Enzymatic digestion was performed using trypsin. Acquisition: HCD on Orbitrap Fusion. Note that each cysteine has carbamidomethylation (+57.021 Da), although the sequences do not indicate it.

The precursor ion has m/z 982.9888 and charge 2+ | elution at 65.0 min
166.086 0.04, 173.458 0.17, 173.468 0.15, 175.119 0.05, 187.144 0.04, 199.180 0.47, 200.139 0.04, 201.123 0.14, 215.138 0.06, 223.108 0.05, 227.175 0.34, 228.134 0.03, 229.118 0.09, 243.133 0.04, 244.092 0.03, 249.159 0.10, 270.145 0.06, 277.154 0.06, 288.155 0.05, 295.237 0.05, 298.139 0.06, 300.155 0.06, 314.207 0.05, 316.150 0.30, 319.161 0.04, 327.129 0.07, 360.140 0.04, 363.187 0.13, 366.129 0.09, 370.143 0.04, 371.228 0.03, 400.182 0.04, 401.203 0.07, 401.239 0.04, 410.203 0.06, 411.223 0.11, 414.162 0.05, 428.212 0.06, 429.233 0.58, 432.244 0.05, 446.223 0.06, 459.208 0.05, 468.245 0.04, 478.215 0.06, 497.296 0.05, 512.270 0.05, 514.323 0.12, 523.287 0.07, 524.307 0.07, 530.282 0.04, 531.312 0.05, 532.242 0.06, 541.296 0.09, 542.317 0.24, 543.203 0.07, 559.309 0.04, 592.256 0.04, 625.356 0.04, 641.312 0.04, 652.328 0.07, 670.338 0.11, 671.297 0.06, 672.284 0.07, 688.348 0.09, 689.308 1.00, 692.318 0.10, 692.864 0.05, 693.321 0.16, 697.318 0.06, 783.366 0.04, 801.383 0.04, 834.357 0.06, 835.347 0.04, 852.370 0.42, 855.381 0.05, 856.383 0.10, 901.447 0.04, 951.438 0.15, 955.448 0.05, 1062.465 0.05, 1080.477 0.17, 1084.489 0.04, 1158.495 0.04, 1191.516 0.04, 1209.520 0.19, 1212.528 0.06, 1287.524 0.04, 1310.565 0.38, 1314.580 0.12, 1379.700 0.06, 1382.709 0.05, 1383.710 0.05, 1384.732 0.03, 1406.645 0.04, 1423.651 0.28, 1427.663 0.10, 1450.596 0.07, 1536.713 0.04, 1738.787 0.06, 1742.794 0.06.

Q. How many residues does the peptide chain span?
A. 17 residues in total.

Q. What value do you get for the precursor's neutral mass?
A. M = (m/z − 1.00728) × 2 = 1963.963 Da.

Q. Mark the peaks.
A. y3 at 363.187, y4 at 478.215, y5 at 592.256, y6 at 689.308, y7 at 852.370, y8 at 951.438, y9 at 1080.477, y10 at 1209.520, y11 at 1310.565, y12 at 1423.651, y15 at 1738.787, b2 at 227.175, b3 at 314.207, b4 at 429.233, b5 at 542.317, y6-18 at 671.297, y6-17 at 672.284, y7-18 at 834.357, y7-17 at 835.347, y9-18 at 1062.465, y10-18 at 1191.516, b4-18 at 411.223, b5-18 at 524.307, a2 at 199.180, a4 at 401.239, a5 at 514.323, int. LT-28 at 187.144, int. IS at 201.123, int. LT at 215.138, int. DI at 229.118, int. ISD-18 at 298.139, int. ISD at 316.150, int. PND at 327.129, int. TEE at 360.140, int. PNDS at 414.162, int. TEEV at 459.208, int. PNDSE at 543.203

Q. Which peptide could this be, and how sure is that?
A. LISDILTEEVYPNDSEK
Posterior probability: 99%

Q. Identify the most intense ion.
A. Peak m/z 689.308 -> y6: the last 6 residues (PNDSEK), charge 1+.